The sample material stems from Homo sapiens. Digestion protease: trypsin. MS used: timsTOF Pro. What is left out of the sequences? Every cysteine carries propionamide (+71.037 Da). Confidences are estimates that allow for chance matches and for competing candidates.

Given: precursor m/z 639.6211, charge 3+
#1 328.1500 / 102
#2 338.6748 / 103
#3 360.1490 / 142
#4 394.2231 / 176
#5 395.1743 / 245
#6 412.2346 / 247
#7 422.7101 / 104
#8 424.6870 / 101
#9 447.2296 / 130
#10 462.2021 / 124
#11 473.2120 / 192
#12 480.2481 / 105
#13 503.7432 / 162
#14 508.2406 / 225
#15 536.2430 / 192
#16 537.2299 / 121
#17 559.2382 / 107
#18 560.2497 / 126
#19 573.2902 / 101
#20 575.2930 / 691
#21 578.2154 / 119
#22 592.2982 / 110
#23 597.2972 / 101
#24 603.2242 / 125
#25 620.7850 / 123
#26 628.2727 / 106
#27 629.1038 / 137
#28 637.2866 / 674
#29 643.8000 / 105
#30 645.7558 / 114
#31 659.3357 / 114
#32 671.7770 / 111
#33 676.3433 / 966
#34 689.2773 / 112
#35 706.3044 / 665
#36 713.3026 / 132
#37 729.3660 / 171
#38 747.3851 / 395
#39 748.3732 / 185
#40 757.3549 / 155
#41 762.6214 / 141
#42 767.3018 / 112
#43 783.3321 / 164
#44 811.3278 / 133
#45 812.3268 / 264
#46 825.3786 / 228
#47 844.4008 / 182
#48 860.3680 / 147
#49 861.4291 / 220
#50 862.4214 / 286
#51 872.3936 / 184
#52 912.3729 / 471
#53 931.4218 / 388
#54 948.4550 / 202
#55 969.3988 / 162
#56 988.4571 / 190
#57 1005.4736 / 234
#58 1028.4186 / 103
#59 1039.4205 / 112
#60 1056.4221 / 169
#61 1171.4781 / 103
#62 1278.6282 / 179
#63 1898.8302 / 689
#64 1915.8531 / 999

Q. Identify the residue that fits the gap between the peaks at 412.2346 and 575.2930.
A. The residue matching the gap of 163.0584 is tyrosine (Y), residue mass 163.0633.

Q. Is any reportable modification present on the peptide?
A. No, there is none to report.

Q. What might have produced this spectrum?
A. KTDYECTGSNATYHGAK (0.99)

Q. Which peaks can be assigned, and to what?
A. 328.1500 (b3-17); 338.6748 (y6^2); 360.1490 (internal TGSN); 394.2231 (y4-18); 412.2346 (y4); 473.2120 (internal ATYH); 480.2481 (a4); 508.2406 (b4); 575.2930 (y5); 637.2866 (b5); 671.7770 (b12^2); 676.3433 (y6); 729.3660 (y7-18); 747.3851 (y7); 783.3321 (a6); 811.3278 (b6); 844.4008 (y8-17); 861.4291 (y8); 912.3729 (b7); 931.4218 (y9-17); 948.4550 (y9); 969.3988 (b8); 988.4571 (y10-17); 1005.4736 (y10); 1039.4205 (b9-17); 1056.4221 (b9)

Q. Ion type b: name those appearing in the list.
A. b4, b5, b6, b7, b8, b9 and b12.

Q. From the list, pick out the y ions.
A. y4, y5, y6, y7, y8, y9 and y10.

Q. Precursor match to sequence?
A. Calculated m/z: 639.6196; error: +2.3 ppm.

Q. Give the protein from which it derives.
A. Catenin delta-2 (CTNND2, Q9UQB3), residues 1087 to 1103.